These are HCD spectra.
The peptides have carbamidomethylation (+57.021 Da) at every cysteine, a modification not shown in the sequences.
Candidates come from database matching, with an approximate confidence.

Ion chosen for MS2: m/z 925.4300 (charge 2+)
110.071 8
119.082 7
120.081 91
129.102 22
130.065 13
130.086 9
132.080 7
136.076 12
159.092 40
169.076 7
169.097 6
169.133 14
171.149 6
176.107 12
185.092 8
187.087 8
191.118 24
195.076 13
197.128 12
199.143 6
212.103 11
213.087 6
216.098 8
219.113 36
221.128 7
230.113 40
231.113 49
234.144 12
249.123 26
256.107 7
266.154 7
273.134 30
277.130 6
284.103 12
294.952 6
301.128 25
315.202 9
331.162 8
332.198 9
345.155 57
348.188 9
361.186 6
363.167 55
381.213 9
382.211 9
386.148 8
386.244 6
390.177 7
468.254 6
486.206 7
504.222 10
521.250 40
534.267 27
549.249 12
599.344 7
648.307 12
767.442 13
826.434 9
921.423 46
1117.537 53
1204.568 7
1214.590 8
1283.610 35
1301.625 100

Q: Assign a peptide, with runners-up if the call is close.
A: FTNWPSPVSWNWNSK
Estimated confidence: high, 90%

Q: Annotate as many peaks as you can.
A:
234.144	y2+
348.188	y3+
534.267	y4+
648.307	y5+
921.423	y7+
1117.537	y9+
1204.568	y10+
1301.625	y11+
249.123	b2+
363.167	b3+
549.249	b4+
129.102	y1-H2O+
130.086	y1-NH3+
331.162	y3-NH3+
1283.610	y11-H2O+
231.113	b2-H2O+
345.155	b3-H2O+
221.128	a2+
521.250	a4+
169.133	int PV-CO
185.092	int PS
197.128	int PV
216.098	int TN
273.134	int NW-CO
301.128	int NW
381.213	int PSPV
120.081	F immonium
159.092	W immonium

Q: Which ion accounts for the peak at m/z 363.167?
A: The m/z 363.167 peak is b3+, meaning the first 3 residues (FTN), charge 1+.

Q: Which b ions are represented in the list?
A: b2, b3 and b4.

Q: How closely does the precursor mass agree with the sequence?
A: The error is -7.0 ppm relative to the theoretical m/z of 925.4365.